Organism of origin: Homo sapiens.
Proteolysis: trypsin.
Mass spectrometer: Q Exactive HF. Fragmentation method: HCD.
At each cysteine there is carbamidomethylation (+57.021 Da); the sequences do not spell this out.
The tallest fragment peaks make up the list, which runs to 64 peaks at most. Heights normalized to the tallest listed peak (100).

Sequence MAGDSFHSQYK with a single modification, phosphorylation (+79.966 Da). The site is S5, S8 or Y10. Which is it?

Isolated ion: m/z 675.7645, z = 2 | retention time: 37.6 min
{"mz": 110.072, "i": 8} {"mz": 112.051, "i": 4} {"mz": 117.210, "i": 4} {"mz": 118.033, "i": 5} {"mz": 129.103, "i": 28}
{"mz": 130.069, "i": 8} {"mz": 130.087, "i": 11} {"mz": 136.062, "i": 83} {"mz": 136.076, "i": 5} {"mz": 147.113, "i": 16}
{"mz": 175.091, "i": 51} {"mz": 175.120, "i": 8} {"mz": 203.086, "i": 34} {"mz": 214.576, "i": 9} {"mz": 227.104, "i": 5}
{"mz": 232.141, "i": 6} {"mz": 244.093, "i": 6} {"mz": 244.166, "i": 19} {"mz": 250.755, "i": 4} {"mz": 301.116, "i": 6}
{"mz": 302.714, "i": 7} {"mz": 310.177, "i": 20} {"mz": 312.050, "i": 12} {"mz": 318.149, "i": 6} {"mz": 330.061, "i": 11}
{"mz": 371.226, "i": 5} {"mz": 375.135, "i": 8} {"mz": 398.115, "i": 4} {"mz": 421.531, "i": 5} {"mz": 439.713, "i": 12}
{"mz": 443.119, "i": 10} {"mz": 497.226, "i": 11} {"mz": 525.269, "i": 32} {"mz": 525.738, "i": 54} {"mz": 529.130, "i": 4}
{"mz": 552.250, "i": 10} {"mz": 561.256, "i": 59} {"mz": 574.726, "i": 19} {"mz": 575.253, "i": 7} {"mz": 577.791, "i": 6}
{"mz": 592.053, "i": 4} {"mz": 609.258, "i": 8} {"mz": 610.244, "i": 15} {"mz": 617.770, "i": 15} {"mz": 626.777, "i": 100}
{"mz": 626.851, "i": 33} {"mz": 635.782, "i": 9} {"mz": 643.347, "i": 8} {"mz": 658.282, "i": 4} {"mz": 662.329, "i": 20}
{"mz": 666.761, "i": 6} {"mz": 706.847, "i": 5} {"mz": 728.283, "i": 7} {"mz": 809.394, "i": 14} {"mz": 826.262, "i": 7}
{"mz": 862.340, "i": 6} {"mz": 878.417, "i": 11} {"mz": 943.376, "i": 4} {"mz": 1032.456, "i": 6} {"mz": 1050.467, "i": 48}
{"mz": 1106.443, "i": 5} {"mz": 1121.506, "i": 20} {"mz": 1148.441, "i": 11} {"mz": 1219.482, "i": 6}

The ions y4+ at 525.269, y5+ at 662.329 and y6+ at 809.394 fit S5 and not S8. S5, not Y10, is consistent with y2+ at 310.177, y4+ at 525.269 and y5+ at 662.329. The modified site is S5, giving MAGDS[+79.9663]FHSQYK.

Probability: 99%
Assignments:
626.777 → p-H3PO4++
561.256 → y10-H3PO4++
525.738 → y9-H3PO4++
175.091 → a2+
1050.467 → y9-H3PO4+
203.086 → b2+
525.269 → y4+
129.103 → y1-H2O+
1121.506 → y10-H3PO4+
310.177 → y2+
662.329 → y5+
574.726 → y9++
147.113 → y1+
610.244 → y10++
809.394 → y6+
439.713 → y7-H3PO4++
878.417 → y7-H3PO4+
1148.441 → y9+
497.226 → y8-H3PO4++
130.087 → y1-NH3+
110.072 → imm(H)
375.135 → b4+
826.262 → b7+
728.283 → b7-H3PO4+
244.093 → internal-AGD
1219.482 → y10+
666.761 → p-H2O++
1106.443 → b10-H3PO4+
136.076 → imm(Y)
943.376 → b9-H3PO4+